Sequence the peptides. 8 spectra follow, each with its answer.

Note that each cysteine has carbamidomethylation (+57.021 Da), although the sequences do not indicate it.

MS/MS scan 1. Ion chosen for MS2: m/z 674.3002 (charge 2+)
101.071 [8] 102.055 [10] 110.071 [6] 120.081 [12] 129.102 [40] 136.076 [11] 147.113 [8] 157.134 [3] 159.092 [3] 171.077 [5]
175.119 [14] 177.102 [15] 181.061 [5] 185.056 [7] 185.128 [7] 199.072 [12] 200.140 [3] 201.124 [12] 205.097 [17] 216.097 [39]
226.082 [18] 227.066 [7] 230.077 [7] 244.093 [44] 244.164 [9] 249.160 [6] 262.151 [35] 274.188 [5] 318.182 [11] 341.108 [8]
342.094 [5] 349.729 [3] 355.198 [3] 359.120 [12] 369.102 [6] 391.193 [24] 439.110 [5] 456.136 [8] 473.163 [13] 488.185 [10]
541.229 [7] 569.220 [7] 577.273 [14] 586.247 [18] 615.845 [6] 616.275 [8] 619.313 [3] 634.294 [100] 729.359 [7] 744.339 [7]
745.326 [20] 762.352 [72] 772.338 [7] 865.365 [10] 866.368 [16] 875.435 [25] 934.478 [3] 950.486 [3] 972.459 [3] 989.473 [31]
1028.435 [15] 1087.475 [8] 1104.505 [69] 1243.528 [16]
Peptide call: NEDNLQGWESR
Confidence: 99%
Alternatives: none in contention
Assigned peaks: 634.294 (y5); 762.352 (y6); 1104.505 (y9); 244.093 (b2); 216.097 (a2); 262.151 (y2); 989.473 (y8); 875.435 (y7); 391.193 (y3); 745.326 (y6-NH3); 586.247 (b5); 226.082 (b2-H2O); 175.119 (y1); 577.273 (y4); 473.163 (b4); 359.120 (b3); 102.055 (immonium E); 101.071 (immonium Q); 456.136 (b4-NH3); 1087.475 (y9-NH3); 341.108 (b3-H2O); 744.339 (y6-H2O); 230.077 (int. DN); 569.220 (b5-NH3); 227.066 (b2-NH3); 342.094 (b3-NH3); 159.092 (immonium W); 972.459 (y8-NH3)

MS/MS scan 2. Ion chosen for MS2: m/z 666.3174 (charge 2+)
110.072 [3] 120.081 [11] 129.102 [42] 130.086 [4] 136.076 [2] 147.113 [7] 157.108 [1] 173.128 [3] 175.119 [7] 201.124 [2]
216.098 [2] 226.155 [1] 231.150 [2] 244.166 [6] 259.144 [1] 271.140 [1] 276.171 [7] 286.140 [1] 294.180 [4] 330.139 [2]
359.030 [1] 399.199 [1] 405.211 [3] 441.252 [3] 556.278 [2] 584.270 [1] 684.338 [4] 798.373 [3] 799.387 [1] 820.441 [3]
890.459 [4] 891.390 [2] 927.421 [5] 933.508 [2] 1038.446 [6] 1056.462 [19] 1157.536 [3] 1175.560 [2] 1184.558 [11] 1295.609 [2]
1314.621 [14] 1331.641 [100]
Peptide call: FKEENGADFFK
Confidence: 99%
Alternatives: none in contention
Assigned peaks: 129.102 (y1-H2O); 1056.462 (y9); 120.081 (immonium F); 1184.558 (y10); 276.171 (b2); 147.113 (y1); 1038.446 (b9); 927.421 (y8); 130.086 (y1-NH3); 294.180 (y2); 684.338 (y6); 798.373 (y7); 405.211 (b3); 441.252 (y3); 891.390 (b8); 556.278 (y4); 584.270 (b10-H2O^2); 259.144 (b2-NH3)

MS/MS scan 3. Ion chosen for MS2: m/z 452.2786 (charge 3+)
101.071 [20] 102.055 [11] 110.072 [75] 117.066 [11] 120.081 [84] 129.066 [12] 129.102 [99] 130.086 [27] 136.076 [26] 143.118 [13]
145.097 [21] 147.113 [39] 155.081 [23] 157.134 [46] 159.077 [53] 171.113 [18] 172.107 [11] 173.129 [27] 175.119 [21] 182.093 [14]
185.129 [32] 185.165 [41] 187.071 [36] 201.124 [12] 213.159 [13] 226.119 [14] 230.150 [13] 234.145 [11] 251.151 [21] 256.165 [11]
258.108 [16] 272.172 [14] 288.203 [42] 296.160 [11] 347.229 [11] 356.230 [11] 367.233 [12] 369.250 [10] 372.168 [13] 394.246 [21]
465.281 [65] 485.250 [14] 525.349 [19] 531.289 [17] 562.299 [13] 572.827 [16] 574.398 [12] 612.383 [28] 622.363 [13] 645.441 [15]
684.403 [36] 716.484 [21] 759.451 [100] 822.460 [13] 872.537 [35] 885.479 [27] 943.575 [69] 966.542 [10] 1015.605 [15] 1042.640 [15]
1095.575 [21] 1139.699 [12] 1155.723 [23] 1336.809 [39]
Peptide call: QALVAIFSHLKK
Confidence: 99%
Alternatives: none in contention
Assigned peaks: 759.451 (y6); 129.102 (y1-H2O); 120.081 (immonium F); 110.072 (immonium H); 943.575 (y8); 465.281 (b5-H2O); 147.113 (y1); 872.537 (y7); 612.383 (y5); 130.086 (y1-NH3); 1155.723 (y10); 394.246 (b4-H2O); 101.071 (a1); 525.349 (y4); 1042.640 (y9); 182.093 (b2-H2O); 485.250 (int. IFSH); 372.168 (int. FSH); 296.160 (b3-NH3); 172.107 (a2)

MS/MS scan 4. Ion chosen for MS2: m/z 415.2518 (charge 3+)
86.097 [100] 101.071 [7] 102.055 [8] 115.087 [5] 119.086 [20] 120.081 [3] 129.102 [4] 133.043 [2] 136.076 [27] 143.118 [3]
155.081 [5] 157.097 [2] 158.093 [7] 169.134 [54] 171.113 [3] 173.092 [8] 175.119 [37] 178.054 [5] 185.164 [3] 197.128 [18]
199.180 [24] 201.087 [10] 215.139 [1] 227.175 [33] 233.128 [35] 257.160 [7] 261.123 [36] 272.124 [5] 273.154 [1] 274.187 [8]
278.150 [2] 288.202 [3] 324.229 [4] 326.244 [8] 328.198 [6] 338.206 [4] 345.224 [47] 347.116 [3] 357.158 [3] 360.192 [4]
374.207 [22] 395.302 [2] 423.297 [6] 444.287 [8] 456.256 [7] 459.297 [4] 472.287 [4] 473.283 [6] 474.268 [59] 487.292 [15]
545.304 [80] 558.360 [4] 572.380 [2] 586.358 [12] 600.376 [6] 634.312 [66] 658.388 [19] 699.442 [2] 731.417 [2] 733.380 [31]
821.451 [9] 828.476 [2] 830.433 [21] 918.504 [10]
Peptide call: LLVPYLAEAVR
Confidence: 99%
Alternatives: none in contention
Assigned peaks: 86.097 (immonium L/I); 545.304 (y5); 474.268 (y4); 169.134 (int. VP-CO); 345.224 (y3); 175.119 (y1); 261.123 (int. PY); 233.128 (int. PY-CO); 227.175 (b2); 136.076 (immonium Y); 199.180 (a2); 374.207 (int. PYL); 658.388 (y6); 197.128 (int. VP); 586.358 (b5); 201.087 (int. AE); 918.504 (y8); 821.451 (y7); 102.055 (immonium E); 274.187 (y2); 173.092 (int. AE-CO); 326.244 (b3); 158.093 (y1-NH3); 257.160 (y2-NH3); 456.256 (y4-H2O); 423.297 (b4); 328.198 (y3-NH3); 272.124 (int. AEA); 360.192 (int. VPY); 143.118 (int. AV-CO); 171.113 (int. AV); 699.442 (b6); 395.302 (a4); 273.154 (y5^2)

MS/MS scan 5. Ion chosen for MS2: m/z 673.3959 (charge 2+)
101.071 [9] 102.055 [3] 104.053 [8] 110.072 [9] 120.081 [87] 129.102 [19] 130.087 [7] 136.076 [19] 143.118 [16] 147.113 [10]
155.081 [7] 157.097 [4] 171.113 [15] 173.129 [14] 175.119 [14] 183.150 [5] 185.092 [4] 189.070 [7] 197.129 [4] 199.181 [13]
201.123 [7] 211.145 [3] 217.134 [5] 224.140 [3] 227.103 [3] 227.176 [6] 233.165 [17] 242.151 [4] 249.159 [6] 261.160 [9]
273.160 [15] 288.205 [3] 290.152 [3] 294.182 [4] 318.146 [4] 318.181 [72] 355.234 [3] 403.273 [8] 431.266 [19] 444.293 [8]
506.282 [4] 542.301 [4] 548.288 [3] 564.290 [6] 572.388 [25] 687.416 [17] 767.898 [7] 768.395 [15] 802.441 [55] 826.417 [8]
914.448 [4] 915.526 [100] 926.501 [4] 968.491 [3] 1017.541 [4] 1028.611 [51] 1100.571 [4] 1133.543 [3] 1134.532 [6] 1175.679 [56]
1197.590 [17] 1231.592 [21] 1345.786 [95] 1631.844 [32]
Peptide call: GLFIIDDKGVLR
Confidence: 99%
Alternatives: none in contention
Assigned peaks: 915.526 (y8); 1345.786 (precursor); 120.081 (immonium F); 318.181 (b3); 1175.679 (y10); 802.441 (y7); 1028.611 (y9); 572.388 (y5); 129.102 (int. GV-CO); 431.266 (b4); 687.416 (y6); 233.165 (int. LF-CO); 143.118 (a2); 171.113 (b2); 175.119 (y1); 199.181 (int. II-CO); 261.160 (int. LF); 403.273 (a4); 444.293 (y4); 227.176 (int. II); 157.097 (int. GV); 288.205 (y2)

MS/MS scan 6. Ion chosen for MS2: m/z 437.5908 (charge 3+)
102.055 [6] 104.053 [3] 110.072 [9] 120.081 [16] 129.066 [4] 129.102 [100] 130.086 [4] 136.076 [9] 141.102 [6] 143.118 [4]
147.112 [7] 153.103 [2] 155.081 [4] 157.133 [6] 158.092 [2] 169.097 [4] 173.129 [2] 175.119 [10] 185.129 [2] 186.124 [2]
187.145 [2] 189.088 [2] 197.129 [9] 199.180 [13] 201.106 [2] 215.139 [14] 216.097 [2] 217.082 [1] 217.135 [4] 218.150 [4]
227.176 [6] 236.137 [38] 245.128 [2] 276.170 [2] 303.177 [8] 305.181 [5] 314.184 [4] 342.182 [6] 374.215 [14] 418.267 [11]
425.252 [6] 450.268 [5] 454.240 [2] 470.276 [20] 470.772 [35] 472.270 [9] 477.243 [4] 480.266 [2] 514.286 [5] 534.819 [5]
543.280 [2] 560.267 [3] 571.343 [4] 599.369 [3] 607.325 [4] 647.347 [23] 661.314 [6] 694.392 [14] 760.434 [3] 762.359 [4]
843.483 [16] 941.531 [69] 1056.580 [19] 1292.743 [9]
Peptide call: EIKPPFKPAAGR
Confidence: 99%
Alternatives: none in contention
Assigned peaks: 236.137 (y5^2); 470.772 (y9^2); 470.276 (int. KPPF); 120.081 (immonium F); 843.483 (y8); 215.139 (a2); 374.215 (y4); 694.392 (b6-H2O); 175.119 (y1); 303.177 (y3); 342.182 (int. PPF); 102.055 (a1); 534.819 (y10^2); 450.268 (b4-H2O); 314.184 (y9^3); 158.092 (y1-NH3); 454.240 (y5-NH3)

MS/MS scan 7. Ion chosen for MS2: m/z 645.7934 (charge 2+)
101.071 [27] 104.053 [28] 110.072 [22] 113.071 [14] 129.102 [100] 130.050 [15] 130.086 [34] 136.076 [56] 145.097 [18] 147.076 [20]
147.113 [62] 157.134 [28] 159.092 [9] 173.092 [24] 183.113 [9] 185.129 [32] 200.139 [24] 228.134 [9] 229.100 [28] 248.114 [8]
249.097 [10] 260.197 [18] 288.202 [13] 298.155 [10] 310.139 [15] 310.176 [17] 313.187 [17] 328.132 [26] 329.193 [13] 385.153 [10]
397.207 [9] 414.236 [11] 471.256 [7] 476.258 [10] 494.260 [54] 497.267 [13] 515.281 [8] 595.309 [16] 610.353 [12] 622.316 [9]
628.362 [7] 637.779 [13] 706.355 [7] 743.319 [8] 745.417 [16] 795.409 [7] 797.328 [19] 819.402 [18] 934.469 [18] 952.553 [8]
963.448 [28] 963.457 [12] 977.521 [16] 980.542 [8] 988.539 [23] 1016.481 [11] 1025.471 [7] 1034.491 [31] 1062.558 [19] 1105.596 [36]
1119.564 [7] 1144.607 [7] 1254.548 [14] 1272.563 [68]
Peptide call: QHDDATFFPGR
Confidence: 90%
Alternatives: none in contention
Assigned peaks: 101.071 (a1); 110.072 (immonium H); 797.328 (b7-H2O); 329.193 (y3); 476.258 (y4); 249.097 (b2-NH3); 248.114 (b2-H2O); 1025.471 (y9); 706.355 (y6-H2O); 795.409 (y7)

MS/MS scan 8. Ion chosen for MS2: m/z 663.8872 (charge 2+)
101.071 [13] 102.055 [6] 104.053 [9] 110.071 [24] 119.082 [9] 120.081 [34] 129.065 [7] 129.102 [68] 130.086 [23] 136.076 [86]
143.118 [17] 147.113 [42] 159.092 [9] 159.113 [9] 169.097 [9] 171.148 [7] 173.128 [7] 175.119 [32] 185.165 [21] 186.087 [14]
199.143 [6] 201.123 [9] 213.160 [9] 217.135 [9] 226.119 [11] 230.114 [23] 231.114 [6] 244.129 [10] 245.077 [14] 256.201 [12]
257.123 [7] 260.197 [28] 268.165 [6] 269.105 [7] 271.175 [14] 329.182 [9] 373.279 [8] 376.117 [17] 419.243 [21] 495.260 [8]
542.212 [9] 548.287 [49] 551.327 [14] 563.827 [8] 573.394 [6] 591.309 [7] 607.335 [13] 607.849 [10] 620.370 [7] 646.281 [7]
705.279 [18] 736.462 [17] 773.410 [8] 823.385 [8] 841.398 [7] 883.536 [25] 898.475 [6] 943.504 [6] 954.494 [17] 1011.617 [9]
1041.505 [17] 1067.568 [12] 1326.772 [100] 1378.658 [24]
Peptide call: LSDKFYSILIK
Confidence: 99%
Alternatives: none in contention
Assigned peaks: 136.076 (immonium Y); 129.102 (y1-H2O); 147.113 (y1); 120.081 (immonium F); 260.197 (y2); 883.536 (y7); 130.086 (y1-NH3); 954.494 (b8); 736.462 (y6); 607.335 (y10^2); 1067.568 (b9); 1011.617 (y8); 201.123 (b2); 563.827 (y9^2); 373.279 (y3); 823.385 (b7-H2O); 841.398 (b7); 591.309 (b5); 173.128 (a2); 573.394 (y5)

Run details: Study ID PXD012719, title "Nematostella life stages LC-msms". The specimen is from Nematostella vectensis. Proteolysis: trypsin. Acquisition was done on Q Exactive. Fragment peaks have been charge-reduced to 1+ wherever their charge could be determined.